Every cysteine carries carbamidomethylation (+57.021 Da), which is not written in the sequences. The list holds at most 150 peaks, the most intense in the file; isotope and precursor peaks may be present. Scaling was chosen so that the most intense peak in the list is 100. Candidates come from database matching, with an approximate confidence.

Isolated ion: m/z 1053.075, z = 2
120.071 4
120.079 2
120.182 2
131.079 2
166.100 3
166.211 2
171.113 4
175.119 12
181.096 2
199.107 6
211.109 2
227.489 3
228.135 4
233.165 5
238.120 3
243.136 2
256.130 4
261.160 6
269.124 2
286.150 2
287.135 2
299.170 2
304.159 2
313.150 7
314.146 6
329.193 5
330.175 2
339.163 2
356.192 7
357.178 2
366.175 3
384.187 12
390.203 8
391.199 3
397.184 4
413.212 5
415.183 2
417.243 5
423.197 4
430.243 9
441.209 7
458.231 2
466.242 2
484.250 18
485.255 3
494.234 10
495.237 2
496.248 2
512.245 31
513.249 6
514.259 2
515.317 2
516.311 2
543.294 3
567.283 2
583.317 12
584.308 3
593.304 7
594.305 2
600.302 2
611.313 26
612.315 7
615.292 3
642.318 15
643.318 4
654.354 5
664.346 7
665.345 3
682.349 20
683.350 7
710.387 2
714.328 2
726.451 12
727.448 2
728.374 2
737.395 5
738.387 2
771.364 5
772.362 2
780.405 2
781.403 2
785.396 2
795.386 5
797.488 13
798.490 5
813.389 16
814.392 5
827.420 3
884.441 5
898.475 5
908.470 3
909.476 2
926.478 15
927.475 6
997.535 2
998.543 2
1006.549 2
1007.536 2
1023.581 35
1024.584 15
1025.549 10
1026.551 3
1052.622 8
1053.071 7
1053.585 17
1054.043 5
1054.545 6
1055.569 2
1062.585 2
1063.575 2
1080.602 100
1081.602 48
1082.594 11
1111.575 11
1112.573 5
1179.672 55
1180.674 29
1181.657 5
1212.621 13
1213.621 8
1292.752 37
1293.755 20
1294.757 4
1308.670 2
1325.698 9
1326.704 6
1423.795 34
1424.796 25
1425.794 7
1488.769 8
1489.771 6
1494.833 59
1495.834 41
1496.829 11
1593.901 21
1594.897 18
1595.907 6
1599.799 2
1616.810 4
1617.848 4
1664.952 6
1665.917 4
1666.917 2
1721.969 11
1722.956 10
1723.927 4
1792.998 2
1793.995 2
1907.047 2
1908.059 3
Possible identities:
#1 PTGGAGAVAMLVGPEAPLVLER [0.99]
Matched intensity: 76%
Protein's organism: Bos taurus
Observed mass: 2104.135 Da
Residues the ladder does not order: P1-T2, P14-E15, P17-L18
Peak identities: 175.119 -> y1, 304.159 -> y2, 417.243 -> y3, 516.311 -> y4, 726.451 -> y6, 797.488 -> y7, 1023.581 -> y9, 1080.602 -> y10, 1179.672 -> y11, 1292.752 -> y12, 1423.795 -> y13, 1494.833 -> y14, 1593.901 -> y15, 1664.952 -> y16, 1721.969 -> y17, 1792.998 -> y18, 1907.047 -> y20, 199.107 -> b2, 256.130 -> b3, 313.150 -> b4, 384.187 -> b5, 441.209 -> b6, 512.245 -> b7, 611.313 -> b8, 682.349 -> b9, 813.389 -> b10, 926.478 -> b11, 1025.549 -> b12, 1308.670 -> b15, 286.150 -> y2-H2O, 287.135 -> y2-NH3, 1006.549 -> y9-NH3, 1062.585 -> y10-H2O, 1063.575 -> y10-NH3, 181.096 -> b2-H2O, 238.120 -> b3-H2O, 366.175 -> b5-H2O, 423.197 -> b6-H2O, 494.234 -> b7-H2O, 593.304 -> b8-H2O, 664.346 -> b9-H2O, 795.386 -> b10-H2O, 908.470 -> b11-H2O, 1007.536 -> b12-H2O, 171.113 -> a2, 228.135 -> a3, 356.192 -> a5, 413.212 -> a6, 484.250 -> a7, 583.317 -> a8, 654.354 -> a9, 785.396 -> a10, 898.475 -> a11, 1053.071 -> precursor 2+, 243.136 -> internal-LE, 299.170 -> internal-AGAV, 485.255 -> a7 M+1, 495.237 -> b7-H2O M+1, 513.249 -> b7 M+1, 594.305 -> b8-H2O M+1, 612.315 -> b8 M+1, 665.345 -> b9-H2O M+1, 683.350 -> b9 M+1, 727.448 -> y6 M+1, 798.490 -> y7 M+1, 814.392 -> b10 M+1, 909.476 -> b11-H2O M+1, 927.475 -> b11 M+1, 1024.584 -> y9 M+1, 1026.551 -> b12 M+1, 1081.602 -> y10 M+1, 1180.674 -> y11 M+1, 1293.755 -> y12 M+1, 1294.757 -> y12 M+2, 1424.796 -> y13 M+1, 1425.794 -> y13 M+2, 1495.834 -> y14 M+1, 1496.829 -> y14 M+2, 1594.897 -> y15 M+1, 1595.907 -> y15 M+2, 1793.995 -> y18 M+1, 1908.059 -> y20 M+1

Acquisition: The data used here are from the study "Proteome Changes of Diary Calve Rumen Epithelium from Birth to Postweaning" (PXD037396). Biological source: Bos taurus. Conditions of this sample: strain: Holstein; material: rumen epithelium. Proteins were proteolysed with trypsin. Acquisition details: instrument Q Exactive HF, fragmentation HCD.